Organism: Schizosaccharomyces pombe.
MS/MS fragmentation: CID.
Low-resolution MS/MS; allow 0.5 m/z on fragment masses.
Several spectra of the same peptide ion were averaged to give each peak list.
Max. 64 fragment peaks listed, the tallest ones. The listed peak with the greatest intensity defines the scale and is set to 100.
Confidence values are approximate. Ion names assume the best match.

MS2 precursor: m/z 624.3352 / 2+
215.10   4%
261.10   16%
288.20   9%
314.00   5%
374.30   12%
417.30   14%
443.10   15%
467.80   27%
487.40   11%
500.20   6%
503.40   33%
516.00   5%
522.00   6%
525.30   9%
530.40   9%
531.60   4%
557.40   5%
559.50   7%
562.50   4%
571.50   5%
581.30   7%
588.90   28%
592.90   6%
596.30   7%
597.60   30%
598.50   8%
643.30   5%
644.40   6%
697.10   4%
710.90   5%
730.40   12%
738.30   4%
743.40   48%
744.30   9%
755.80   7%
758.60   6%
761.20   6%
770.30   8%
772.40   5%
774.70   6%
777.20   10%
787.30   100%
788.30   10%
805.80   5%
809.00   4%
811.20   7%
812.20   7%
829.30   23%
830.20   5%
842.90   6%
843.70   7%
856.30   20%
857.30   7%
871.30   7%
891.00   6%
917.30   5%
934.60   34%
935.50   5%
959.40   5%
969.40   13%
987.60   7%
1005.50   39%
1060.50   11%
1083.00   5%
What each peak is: y2 +NK at 261.10, y3 +L at 374.30, y4 +L at 487.40, y6 +NE at 730.40, y7 +G at 787.30, y8 +F at 934.60, y8^2 at 467.80, y9 +A at 1005.50, y9^2 at 503.40, b7 at 761.20, y7-NH3 at 770.30, b4-H2O at 443.10, b5-H2O at 500.20, b7-H2O at 743.40, b8-H2O at 856.30, b9-H2O at 969.40, a2 at 215.10, y7 M+1 at 788.30, y8 M+1 at 935.50
Possible sequences: {"EIAFGNELLNK": "99%"}
Molecular formula: C56H90N14O18; Theoretical neutral mass: 1246.6558 Da; Intensity explained: 54%; Backbone bonds with an ion: 7 of 10; Residues whose order the peaks leave open: E1-I2, N6-E7, N10-K11